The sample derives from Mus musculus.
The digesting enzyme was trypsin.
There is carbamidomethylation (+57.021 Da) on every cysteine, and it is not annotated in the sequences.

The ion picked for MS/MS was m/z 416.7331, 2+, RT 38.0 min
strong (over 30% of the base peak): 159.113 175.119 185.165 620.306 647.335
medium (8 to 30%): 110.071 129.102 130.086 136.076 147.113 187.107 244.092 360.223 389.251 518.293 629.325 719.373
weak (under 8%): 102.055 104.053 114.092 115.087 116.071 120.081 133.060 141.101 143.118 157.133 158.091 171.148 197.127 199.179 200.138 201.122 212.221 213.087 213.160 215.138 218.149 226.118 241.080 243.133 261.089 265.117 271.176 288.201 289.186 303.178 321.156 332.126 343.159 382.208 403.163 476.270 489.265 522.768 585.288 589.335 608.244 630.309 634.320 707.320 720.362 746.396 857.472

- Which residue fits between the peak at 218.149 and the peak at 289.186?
  Gap of 71.037 observed, consistent with residue mass 71.037 for alanine (A).

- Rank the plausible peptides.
    IVMEAAAK [0.99]

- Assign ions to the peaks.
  [(185.165, "a2"), (620.306, "y6"), (129.102, "y1-18"), (147.113, "y1"), (719.373, "y7"), (130.086, "y1-17"), (360.223, "y4"), (213.160, "b2"), (332.126, "internal-MEA"), (218.149, "y2"), (343.159, "internal-EAAA"), (289.186, "y3"), (102.055, "imm(E)"), (201.122, "y2-17"), (489.265, "y5"), (403.163, "internal-MEAA"), (271.176, "y3-18"), (104.053, "imm(M)"), (200.138, "y2-18")]